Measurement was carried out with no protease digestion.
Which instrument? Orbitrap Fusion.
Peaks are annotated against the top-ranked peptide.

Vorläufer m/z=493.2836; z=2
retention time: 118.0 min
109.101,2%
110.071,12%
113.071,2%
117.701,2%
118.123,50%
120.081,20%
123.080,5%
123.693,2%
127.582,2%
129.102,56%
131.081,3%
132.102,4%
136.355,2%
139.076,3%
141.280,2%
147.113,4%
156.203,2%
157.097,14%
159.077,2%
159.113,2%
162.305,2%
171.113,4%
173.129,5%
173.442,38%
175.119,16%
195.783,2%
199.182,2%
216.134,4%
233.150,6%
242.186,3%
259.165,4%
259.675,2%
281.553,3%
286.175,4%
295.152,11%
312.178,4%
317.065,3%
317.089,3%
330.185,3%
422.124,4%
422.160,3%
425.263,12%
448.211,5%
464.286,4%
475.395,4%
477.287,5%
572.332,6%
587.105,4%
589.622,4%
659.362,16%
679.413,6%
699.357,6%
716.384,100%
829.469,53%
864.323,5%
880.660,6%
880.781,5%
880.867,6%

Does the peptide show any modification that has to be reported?
None to report.

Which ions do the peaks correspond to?
- 175.119: y1
- 312.178: y2
- 425.263: y3
- 572.332: y4
- 659.362: y5
- 330.185: y5²⁺
- 716.384: y6
- 829.469: y7
- 157.097: b2
- 295.152: y2-NH3
- 699.357: y6-NH3
- 129.102: a2
- 242.186: a3
- 171.113: int. LG
- 110.071: immonium H
- 120.081: immonium F

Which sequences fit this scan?
#1 GVLGSFIHR | secure, 99%

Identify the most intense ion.
m/z 716.384, ion y6, the last 6 residues (GSFIHR), charge 1+.

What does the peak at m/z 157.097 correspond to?
m/z 157.097 corresponds to b2, i.e. the first 2 residues (GV), charge 1+.

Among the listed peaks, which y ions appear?
y1, y2, y3, y4, y5, y6 and y7.